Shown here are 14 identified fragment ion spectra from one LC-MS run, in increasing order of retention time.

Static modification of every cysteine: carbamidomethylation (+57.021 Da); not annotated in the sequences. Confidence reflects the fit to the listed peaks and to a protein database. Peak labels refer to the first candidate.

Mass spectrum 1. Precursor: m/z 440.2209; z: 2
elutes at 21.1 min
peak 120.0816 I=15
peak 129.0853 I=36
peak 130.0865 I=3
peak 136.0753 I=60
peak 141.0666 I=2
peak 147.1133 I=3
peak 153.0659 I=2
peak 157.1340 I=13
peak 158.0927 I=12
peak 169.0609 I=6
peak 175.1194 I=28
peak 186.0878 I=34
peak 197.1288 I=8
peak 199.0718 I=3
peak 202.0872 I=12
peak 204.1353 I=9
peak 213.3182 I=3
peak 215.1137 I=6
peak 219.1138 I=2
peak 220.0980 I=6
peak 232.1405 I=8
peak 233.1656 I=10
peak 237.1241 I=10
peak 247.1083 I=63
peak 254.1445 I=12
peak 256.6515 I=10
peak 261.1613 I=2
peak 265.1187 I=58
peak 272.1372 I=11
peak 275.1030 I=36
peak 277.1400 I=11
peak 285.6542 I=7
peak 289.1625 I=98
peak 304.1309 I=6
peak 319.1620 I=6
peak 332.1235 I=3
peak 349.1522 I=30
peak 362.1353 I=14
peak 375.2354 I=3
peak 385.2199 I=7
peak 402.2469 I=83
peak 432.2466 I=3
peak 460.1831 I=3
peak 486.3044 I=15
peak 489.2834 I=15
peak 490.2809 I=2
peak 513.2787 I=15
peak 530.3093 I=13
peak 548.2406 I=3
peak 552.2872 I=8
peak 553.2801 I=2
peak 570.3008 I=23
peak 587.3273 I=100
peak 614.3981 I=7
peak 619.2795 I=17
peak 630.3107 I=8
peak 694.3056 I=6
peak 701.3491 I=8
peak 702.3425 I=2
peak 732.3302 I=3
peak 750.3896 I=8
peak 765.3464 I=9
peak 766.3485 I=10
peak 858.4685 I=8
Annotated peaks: 175.12 -> y1 +R, 232.14 -> y2 +G, 289.16 -> y3 +G, 402.25 -> y4 +L, 530.31 -> y5 +Q, 587.33 -> y6 +G, 750.39 -> y7 +Y, 158.09 -> y1-NH3, 215.11 -> y2-NH3, 272.14 -> y3-NH3, 385.22 -> y4-NH3, 513.28 -> y5-NH3, 570.30 -> y6-NH3, 285.65 -> y6-NH3^2+, 275.10 -> b2-H2O, 332.12 -> b3-H2O, 460.18 -> b4-H2O, 265.12 -> a2, 186.09 -> int(GQ), 349.15 -> int(YGQ), 136.08 -> immonium Y
Call: EYGQLGGR
Assignment confidence: 99%
Runners-up: none
Mods: none
Calculated monoisotopic mass: 878.4246 Da
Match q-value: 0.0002
Neutral mass: 878.427 Da
Order not fixed by the main ion series: none

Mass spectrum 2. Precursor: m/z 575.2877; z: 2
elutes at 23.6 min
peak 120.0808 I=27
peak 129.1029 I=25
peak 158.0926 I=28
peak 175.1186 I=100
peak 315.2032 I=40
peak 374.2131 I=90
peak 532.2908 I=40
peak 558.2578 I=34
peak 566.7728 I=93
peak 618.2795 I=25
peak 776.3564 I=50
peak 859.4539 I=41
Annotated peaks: 175.12 -> y1 +R, 374.21 -> y3 +QA, 618.28 -> y5 +ED, 532.29 -> b4, 776.36 -> b6 +ED, 158.09 -> y1-NH3, 566.77 -> precursor-NH3^2+, 120.08 -> immonium F
Call: RFLDEDQAR
Assignment confidence: 90%
Runners-up: none
Mods: none
Calculated monoisotopic mass: 1148.5574 Da
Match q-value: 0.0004
Neutral mass: 1148.561 Da
Order not fixed by the main ion series: R1-D4, E5-D6, Q7-A8

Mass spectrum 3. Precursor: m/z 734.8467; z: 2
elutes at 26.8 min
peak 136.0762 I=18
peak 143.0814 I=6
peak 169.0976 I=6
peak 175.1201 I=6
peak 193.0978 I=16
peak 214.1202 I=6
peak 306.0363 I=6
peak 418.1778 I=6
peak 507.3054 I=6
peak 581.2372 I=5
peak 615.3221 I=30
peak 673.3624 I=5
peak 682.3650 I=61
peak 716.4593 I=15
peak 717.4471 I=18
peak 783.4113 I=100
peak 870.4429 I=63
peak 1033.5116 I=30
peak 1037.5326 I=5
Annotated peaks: 175.12 -> y1 +R, 615.32 -> y6, 783.41 -> y8 +PA, 870.44 -> y9 +S, 1033.51 -> y10 +Y, 418.18 -> b5-H2O, 581.24 -> b6-H2O, 193.10 -> a2, 169.10 -> int(PA), 136.08 -> immonium Y
Call: GYGGTYSPAPAGTNR
Assignment confidence: 90%
Runners-up: none
Mods: none
Calculated monoisotopic mass: 1467.6743 Da
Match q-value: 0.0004
Neutral mass: 1467.679 Da
Order not fixed by the main ion series: G1-T5, P8-A9, P10-N14

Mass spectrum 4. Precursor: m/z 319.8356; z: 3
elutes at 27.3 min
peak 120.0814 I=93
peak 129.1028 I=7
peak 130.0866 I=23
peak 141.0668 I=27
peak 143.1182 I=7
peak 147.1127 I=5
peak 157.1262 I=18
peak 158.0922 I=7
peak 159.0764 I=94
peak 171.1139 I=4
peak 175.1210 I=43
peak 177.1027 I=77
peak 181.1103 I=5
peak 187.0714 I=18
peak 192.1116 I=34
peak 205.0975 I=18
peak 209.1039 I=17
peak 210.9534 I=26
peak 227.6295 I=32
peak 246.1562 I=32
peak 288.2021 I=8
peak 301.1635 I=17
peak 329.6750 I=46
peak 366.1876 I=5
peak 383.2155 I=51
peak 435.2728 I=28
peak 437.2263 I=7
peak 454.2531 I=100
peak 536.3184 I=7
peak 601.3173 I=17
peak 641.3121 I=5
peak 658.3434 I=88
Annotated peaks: 175.12 -> y1 +R, 246.16 -> y2 +A, 383.22 -> y3 +H, 192.11 -> y3^2+, 454.25 -> y4 +A, 227.63 -> y4^2+, 601.32 -> y5 +F, 301.16 -> y5^2+, 658.34 -> y6 +G, 329.68 -> y6^2+, 187.07 -> b2 +DA, 158.09 -> y1-NH3, 366.19 -> y3-NH3, 437.23 -> y4-NH3, 641.31 -> y6-NH3, 159.08 -> a2, 143.12 -> int(IG-CO), 171.11 -> int(IG), 177.10 -> int(GF-CO), 181.11 -> int(AH-CO), 205.10 -> int(GF), 209.10 -> int(AH), 120.08 -> immonium F
Call: DAIGFAHAR
Assignment confidence: 99%
Runners-up: none
Mods: none
Calculated monoisotopic mass: 956.4828 Da
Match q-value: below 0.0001
Neutral mass: 956.485 Da
Order not fixed by the main ion series: D1-A2

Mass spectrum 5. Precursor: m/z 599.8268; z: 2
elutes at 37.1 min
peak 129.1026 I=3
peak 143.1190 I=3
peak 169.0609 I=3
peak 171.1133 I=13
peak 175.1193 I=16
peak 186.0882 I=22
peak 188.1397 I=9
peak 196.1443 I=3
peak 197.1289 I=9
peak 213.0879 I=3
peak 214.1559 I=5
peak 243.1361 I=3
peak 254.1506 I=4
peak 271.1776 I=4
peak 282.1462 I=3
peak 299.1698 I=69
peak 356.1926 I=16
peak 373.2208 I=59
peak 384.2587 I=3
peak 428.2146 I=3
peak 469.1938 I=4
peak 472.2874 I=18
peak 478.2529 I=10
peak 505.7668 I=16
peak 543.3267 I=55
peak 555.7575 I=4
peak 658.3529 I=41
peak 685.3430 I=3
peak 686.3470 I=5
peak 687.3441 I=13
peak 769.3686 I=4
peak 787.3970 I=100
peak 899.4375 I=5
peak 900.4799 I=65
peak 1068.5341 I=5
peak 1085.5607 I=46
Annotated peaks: 175.12 -> y1 +R, 373.22 -> y3 +PT, 472.29 -> y4 +V, 543.33 -> y5 +A, 658.35 -> y6 +D, 787.40 -> y7 +E, 900.48 -> y8 +I, 1085.56 -> y10 +GQ, 171.11 -> b2 +IG, 299.17 -> b3 +Q, 356.19 -> y3-NH3, 505.77 -> y9-H2O^2+, 1068.53 -> y10-NH3, 282.15 -> b3-NH3, 143.12 -> a2, 271.18 -> a3, 186.09 -> int(GQ), 197.13 -> int(VP), 243.14 -> int(IE), 428.21 -> int(GQIE)
Call: IGQIEDAVPTR
Assignment confidence: 99%
Runners-up: none
Mods: none
Calculated monoisotopic mass: 1197.6354 Da
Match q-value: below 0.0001
Neutral mass: 1197.639 Da
Order not fixed by the main ion series: P9-T10

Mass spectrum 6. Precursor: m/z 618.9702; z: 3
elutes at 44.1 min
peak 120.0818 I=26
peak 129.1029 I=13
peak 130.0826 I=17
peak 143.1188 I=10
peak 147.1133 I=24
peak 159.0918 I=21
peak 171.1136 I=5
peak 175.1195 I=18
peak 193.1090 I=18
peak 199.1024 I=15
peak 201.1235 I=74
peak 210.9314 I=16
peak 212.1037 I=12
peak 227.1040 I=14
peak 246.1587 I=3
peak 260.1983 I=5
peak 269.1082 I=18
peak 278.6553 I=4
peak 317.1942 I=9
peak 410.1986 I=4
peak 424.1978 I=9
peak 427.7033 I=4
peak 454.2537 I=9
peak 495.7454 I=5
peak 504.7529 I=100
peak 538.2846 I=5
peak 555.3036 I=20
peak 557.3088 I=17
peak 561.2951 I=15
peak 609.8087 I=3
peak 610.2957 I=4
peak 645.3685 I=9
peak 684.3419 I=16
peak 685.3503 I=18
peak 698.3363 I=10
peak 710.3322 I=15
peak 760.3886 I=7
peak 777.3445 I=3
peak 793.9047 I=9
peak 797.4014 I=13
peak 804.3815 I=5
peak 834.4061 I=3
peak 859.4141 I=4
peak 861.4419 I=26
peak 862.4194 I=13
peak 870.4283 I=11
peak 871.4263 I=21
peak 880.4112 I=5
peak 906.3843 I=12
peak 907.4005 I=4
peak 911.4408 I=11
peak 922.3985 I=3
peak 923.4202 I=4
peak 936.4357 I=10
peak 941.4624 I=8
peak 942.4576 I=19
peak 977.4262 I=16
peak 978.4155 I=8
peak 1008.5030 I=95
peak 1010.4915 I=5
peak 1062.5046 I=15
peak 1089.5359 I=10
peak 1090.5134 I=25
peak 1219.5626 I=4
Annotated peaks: 175.12 -> y1 +R, 645.37 -> y6, 760.39 -> y7 +D, 861.44 -> y8 +T, 1008.50 -> y9 +F, 504.75 -> y9^2+, 793.90 -> y15^2+, 859.41 -> y16^2+ +M, 269.11 -> b2 +HM, 538.28 -> b5 +GLV, 710.33 -> b7 +GD, 424.20 -> b8^2+ +H, 557.31 -> y5-NH3, 495.75 -> y9-H2O^2+, 120.08 -> immonium F
Call: HMGLVGDHFTDAATLNR
Assignment confidence: 99%
Runners-up: none
Mods: none
Calculated monoisotopic mass: 1853.8843 Da
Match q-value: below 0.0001
Neutral mass: 1853.889 Da
Order not fixed by the main ion series: G3-V5, G6-D7, A12-N16

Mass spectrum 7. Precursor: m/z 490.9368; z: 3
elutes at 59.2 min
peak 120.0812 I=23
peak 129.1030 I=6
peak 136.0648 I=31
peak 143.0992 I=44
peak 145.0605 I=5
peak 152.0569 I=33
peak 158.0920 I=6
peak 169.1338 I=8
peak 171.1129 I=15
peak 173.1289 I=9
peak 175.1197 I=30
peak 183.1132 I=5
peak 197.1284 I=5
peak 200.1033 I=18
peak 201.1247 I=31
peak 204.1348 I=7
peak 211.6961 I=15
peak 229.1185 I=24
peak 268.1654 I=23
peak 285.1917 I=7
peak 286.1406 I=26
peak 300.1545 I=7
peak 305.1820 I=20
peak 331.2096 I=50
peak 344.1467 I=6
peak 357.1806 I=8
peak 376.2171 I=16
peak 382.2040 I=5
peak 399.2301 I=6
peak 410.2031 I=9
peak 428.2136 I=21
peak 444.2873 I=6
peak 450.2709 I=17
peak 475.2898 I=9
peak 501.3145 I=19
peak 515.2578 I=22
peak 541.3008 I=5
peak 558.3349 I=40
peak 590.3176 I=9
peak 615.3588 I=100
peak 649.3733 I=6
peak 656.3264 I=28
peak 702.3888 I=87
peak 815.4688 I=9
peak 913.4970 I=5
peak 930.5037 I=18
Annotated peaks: 175.12 -> y1 +R, 331.21 -> y3 +GV, 444.29 -> y4 +L, 501.31 -> y5 +G, 558.33 -> y6 +G, 615.36 -> y7 +G, 702.39 -> y8 +S, 815.47 -> y9 +L, 930.50 -> y10 +D, 200.10 -> b3 +AAG, 428.21 -> b5 +LD, 541.30 -> b6 +I, 656.33 -> b7 +D, 158.09 -> y1-NH3, 399.23 -> y9-H2O^2+, 410.20 -> b5-H2O, 145.06 -> int(SG), 171.11 -> int(GL), 173.13 -> int(LS-CO), 183.11 -> int(LS-H2O), 201.12 -> int(LS), 229.12 -> int(LD), 286.14 -> int(GLD), 344.15 -> int(DID)
Call: AAGLDIDLSGGGLGVR
Assignment confidence: 99%
Runners-up: none
Mods: none
Calculated monoisotopic mass: 1469.7838 Da
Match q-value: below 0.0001
Neutral mass: 1469.789 Da
Order not fixed by the main ion series: A1-G3, L4-D5, G14-V15

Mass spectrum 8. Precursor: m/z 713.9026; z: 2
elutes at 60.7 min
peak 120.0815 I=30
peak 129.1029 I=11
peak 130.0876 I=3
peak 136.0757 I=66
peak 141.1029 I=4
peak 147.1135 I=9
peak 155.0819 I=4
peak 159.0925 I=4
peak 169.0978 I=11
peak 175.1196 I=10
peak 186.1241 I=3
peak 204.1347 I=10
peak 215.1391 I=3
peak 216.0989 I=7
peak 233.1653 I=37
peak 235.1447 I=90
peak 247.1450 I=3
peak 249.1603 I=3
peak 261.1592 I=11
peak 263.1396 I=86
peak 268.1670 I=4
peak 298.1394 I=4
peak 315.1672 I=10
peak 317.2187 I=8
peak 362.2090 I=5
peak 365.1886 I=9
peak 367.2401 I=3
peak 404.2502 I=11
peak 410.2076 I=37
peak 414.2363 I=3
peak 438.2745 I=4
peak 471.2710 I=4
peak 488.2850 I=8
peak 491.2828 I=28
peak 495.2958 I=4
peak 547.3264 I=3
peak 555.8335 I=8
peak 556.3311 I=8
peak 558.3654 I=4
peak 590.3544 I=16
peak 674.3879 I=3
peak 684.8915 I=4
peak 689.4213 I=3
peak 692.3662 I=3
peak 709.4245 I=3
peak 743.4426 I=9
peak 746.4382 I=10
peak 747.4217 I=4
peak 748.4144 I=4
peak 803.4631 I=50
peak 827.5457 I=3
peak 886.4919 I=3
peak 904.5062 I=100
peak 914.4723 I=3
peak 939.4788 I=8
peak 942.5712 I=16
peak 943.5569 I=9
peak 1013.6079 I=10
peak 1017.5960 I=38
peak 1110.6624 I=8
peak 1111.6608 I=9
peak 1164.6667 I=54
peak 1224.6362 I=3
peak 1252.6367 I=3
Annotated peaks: 147.11 -> y1 +K, 204.13 -> y2 +G, 317.22 -> y3 +L, 404.25 -> y4 +S, 491.28 -> y5 +S, 590.35 -> y6 +V, 689.42 -> y7 +V, 746.44 -> y8 +G, 803.46 -> y9 +G, 904.51 -> y10 +T, 1017.60 -> y11 +I, 1164.67 -> y12 +F, 263.14 -> b2 +YV, 410.21 -> b3 +F, 129.10 -> y1-H2O, 130.09 -> y1-NH3, 186.12 -> y2-H2O, 235.14 -> a2, 215.14 -> int(IT), 216.10 -> int(TGG), 233.17 -> int(FI-CO), 247.15 -> int(VF), 261.16 -> int(FI), 315.17 -> int(TGGV), 362.21 -> int(FIT), 120.08 -> immonium F, 136.08 -> immonium Y
Call: YVFITGGVVSSLGK
Assignment confidence: 99%
Runners-up: none
Mods: none
Calculated monoisotopic mass: 1425.7868 Da
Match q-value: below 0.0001
Neutral mass: 1425.791 Da
Order not fixed by the main ion series: Y1-V2

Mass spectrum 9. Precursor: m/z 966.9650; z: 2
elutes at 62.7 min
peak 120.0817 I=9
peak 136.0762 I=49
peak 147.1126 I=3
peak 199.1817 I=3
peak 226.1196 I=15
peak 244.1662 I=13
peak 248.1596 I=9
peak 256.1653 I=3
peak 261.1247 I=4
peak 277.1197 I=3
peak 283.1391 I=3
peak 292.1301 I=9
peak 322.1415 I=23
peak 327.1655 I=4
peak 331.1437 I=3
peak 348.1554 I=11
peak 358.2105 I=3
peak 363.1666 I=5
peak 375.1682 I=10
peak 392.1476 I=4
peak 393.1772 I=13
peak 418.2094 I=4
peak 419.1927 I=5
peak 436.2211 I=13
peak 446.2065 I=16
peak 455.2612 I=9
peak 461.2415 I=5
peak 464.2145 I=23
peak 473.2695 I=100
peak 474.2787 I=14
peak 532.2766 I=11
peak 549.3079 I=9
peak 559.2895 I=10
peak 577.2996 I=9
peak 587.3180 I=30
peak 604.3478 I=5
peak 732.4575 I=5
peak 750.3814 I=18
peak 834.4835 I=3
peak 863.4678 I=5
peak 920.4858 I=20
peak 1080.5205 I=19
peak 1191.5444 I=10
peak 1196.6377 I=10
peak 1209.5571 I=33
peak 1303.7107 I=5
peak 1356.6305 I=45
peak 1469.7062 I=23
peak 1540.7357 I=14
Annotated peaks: 147.11 -> y1 +K, 248.16 -> y2 +T, 473.27 -> y4 +PQ, 587.32 -> y5 +N, 750.38 -> y6 +Y, 863.47 -> y7 +L, 920.49 -> y8 +G, 1080.52 -> y9 +C, 1209.56 -> y10 +E, 1356.63 -> y11 +F, 1469.71 -> y12 +L, 1540.74 -> y13 +A, 322.14 -> b3 +TGY, 393.18 -> b4 +A, 464.21 -> b5 +A, 577.30 -> b6 +L, 358.21 -> y3-H2O, 455.26 -> y4-H2O, 1191.54 -> y10-H2O, 375.17 -> b4-H2O, 446.21 -> b5-H2O, 559.29 -> b6-H2O, 436.22 -> a5, 549.31 -> a6, 226.12 -> int(PQ), 256.17 -> int(AAL), 277.12 -> int(FE), 292.13 -> int(GYA), 327.17 -> int(PQT), 331.14 -> int(CGL), 363.17 -> int(GYAA), 461.24 -> int(ALFE), 120.08 -> immonium F, 136.08 -> immonium Y
Call: TGYAALFECGLYNPQTK
Assignment confidence: 99%
Runners-up: none
Mods: only the fixed ones
Calculated monoisotopic mass: 1931.9087 Da
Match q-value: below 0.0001
Neutral mass: 1931.915 Da
Order not fixed by the main ion series: T1-Y3, P14-Q15

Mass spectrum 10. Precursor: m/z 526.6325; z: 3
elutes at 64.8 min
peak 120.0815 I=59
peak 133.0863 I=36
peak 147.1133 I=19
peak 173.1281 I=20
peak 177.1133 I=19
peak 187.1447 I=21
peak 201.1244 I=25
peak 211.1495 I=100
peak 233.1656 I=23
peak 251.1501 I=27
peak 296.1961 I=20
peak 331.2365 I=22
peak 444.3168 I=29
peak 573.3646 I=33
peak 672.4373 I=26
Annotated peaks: 147.11 -> y1 +K, 331.24 -> y3 +AL, 444.32 -> y4 +I, 573.36 -> y5 +E, 672.44 -> y6 +V, 201.12 -> b2 +VT, 296.20 -> b3-H2O, 173.13 -> a2, 120.08 -> immonium F
Call: VTIFATGSEVEIALK
Assignment confidence: 90%
Runners-up: none
Mods: none
Calculated monoisotopic mass: 1576.8712 Da
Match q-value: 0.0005
Neutral mass: 1576.876 Da
Order not fixed by the main ion series: V1-T2, I3-E9, A13-L14

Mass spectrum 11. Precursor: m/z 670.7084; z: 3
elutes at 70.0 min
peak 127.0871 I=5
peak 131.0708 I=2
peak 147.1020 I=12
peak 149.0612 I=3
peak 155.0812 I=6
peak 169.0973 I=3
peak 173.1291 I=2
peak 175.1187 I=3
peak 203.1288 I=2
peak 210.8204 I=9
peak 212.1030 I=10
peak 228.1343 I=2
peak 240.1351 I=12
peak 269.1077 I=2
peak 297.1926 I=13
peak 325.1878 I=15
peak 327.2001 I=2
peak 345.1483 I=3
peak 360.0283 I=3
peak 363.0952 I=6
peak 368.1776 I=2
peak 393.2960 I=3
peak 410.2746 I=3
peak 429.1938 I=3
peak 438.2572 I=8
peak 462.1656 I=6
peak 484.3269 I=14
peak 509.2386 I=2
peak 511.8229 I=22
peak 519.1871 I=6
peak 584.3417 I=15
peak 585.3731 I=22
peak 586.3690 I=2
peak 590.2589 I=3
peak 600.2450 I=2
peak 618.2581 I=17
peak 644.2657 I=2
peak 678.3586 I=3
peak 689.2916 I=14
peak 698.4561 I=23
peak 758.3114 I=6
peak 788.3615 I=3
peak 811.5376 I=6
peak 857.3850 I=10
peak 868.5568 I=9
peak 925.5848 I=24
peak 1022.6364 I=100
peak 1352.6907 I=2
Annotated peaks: 175.12 -> y1 +R, 484.33 -> y4 +PIV, 585.37 -> y5 +T, 698.46 -> y6 +I, 811.54 -> y7 +L, 868.56 -> y8 +G, 925.58 -> y9 +G, 1022.64 -> y10 +P, 511.82 -> y10^2+, 363.10 -> b3 +CSD, 462.17 -> b4 +V, 519.19 -> b5 +G, 618.26 -> b6 +V, 689.29 -> b7 +A, 788.36 -> b8 +V, 600.25 -> b6-H2O, 857.39 -> b9-H2O, 590.26 -> a6, 127.09 -> int(PG-CO), 155.08 -> int(PG), 212.10 -> int(PGG), 228.13 -> int(GVA), 325.19 -> int(IPGG), 327.20 -> int(VGVA)
Call: CSDVGVAVSIPGGLITPIVR
Assignment confidence: 99%
Runners-up: none
Mods: only the fixed ones
Calculated monoisotopic mass: 2009.0979 Da
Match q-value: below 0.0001
Neutral mass: 2009.103 Da
Order not fixed by the main ion series: C1-D3, S9-I10, P17-V19

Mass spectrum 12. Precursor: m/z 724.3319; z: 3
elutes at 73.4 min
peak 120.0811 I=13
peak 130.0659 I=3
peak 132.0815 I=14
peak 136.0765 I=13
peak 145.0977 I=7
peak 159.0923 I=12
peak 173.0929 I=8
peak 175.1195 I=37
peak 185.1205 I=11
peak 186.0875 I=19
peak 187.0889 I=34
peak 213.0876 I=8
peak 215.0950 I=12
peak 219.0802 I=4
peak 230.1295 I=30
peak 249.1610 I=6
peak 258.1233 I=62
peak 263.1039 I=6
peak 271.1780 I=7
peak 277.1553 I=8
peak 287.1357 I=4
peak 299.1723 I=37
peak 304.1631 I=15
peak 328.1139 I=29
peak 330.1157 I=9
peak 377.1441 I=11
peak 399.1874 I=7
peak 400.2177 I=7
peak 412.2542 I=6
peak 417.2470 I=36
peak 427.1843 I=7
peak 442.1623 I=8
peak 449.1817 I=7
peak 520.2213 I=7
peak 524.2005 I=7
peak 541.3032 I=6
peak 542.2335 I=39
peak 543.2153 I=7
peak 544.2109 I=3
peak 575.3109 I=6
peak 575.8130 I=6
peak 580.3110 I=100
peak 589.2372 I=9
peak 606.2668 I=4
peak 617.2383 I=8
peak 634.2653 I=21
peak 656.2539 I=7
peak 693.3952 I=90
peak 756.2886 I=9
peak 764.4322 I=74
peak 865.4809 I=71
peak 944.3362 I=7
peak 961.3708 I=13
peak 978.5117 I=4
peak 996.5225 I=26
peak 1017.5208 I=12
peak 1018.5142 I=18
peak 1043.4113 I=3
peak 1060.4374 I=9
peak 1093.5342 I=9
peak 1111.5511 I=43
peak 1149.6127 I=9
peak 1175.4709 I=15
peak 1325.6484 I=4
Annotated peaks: 175.12 -> y1 +R, 304.16 -> y2 +E, 417.25 -> y3 +L, 580.31 -> y4 +Y, 693.40 -> y5 +L, 764.43 -> y6 +A, 865.48 -> y7 +T, 996.52 -> y8 +M, 1111.55 -> y9 +D, 1325.65 -> y11 +DV, 258.12 -> b2 +AW, 520.22 -> b4 +FD, 634.27 -> b5 +N, 961.37 -> b8 +PDD, 1060.44 -> b9 +V, 1175.47 -> b10 +D, 287.14 -> y2-NH3, 400.22 -> y3-NH3, 978.51 -> y8-H2O, 1093.53 -> y9-H2O, 617.24 -> b5-NH3, 1043.41 -> b9-NH3, 230.13 -> a2, 606.27 -> a5, 145.10 -> int(TA-CO), 173.09 -> int(TA), 213.09 -> int(PD), 249.16 -> int(LY-CO), 263.10 -> int(FD), 277.16 -> int(LY), 328.11 -> int(PDD), 377.14 -> int(FDN), 427.18 -> int(PDDV), 449.18 -> int(WFD), 120.08 -> immonium F, 136.08 -> immonium Y, 159.09 -> immonium W
Call: AWFDNPDDVDMTALYLER
Assignment confidence: 99%
Runners-up: none
Mods: none
Calculated monoisotopic mass: 2169.9677 Da
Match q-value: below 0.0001
Neutral mass: 2169.974 Da
Order not fixed by the main ion series: A1-W2, F3-D4, P6-D7

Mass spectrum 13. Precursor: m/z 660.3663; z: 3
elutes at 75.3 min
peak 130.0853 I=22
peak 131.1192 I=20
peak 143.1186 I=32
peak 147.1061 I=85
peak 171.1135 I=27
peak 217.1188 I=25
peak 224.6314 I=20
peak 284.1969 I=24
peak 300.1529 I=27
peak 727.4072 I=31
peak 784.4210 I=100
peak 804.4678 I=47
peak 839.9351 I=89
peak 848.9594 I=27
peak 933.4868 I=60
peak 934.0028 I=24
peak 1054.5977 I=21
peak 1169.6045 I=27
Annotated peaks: 1054.60 -> y10, 1169.60 -> y11 +D, 784.42 -> y15^2+, 933.49 -> y18^2+ +GLQ, 171.11 -> b2 +LG, 284.20 -> b3 +L, 130.09 -> y1-NH3, 839.94 -> y16-NH3^2+, 143.12 -> a2, 300.15 -> int(DAL)
Call: LGLQDALVDHIEATVASVK
Assignment confidence: 90%
Runners-up: none
Mods: none
Calculated monoisotopic mass: 1978.0735 Da
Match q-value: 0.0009
Neutral mass: 1978.077 Da
Order not fixed by the main ion series: D5-V8, H10-K19

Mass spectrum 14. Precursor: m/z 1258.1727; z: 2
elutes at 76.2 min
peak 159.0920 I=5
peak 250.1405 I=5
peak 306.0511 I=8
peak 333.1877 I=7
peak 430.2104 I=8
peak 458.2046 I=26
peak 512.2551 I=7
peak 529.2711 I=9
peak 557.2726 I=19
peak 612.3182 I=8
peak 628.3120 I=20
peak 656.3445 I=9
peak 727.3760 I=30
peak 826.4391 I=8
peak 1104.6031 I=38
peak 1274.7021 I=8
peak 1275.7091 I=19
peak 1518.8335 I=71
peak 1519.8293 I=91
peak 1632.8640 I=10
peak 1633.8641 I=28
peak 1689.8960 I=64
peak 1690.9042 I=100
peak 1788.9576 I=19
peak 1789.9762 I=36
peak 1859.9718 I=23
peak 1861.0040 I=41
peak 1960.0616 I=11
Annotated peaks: 333.19 -> y3 +SAR, 1104.60 -> y12, 1274.70 -> y14 +GL, 1518.83 -> y16 +PF, 1632.86 -> y17 +N, 1689.90 -> y18 +G, 1788.96 -> y19 +V, 1859.97 -> y20 +A, 458.20 -> b4, 557.27 -> b5 +V, 656.34 -> b6 +V, 727.38 -> b7 +A, 826.44 -> b8 +V, 430.21 -> a4, 159.09 -> immonium W, 1519.83 -> y16 13C, 1690.90 -> y18 13C, 1789.98 -> y19 13C
Call: VGDWVVAVGNPFGLGGTVTSGIVSAR
Assignment confidence: 90%
Runners-up: none
Mods: none
Calculated monoisotopic mass: 2514.3231 Da
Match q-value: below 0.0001
Neutral mass: 2514.331 Da
Order not fixed by the main ion series: V1-W4, P11-F12, G13-L14, G15-V23, S24-R26

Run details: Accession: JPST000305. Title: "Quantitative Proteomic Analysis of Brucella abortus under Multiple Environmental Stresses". The material is from Brucella abortus. Sample details: strain: 104-M; material: cells. The peptides come from proteins digested with trypsin. The spectra were recorded on Q Exactive.